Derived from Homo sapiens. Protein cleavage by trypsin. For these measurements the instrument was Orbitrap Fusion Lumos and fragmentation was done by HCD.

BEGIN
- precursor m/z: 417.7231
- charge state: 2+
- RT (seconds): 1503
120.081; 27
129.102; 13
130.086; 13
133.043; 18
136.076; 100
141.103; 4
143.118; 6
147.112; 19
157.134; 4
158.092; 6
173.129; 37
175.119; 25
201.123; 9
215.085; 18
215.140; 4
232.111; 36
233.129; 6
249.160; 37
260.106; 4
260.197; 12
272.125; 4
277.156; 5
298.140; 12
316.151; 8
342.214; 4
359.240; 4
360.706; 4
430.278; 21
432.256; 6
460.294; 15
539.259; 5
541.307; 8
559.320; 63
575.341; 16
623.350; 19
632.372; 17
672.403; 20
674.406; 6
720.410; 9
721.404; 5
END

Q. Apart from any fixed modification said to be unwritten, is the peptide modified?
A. Yes, it bears carbamidomethylation on C1.

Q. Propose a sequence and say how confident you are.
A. C[Carbamidomethyl]VDSLLK, probability 95%

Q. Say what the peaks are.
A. y1-H2O = 129.102; y1-NH3 = 130.086; a1 = 133.043; y1 = 147.112; a2 = 232.111; b2 = 260.106; y2 = 260.197; y5 = 575.341; y6 = 674.406
Probably co-isolated: YLEAALR [z=2] - y1 = 175.119; b2 = 277.156; y3 = 359.240; y4 = 430.278; y5 = 559.320; y6 = 672.403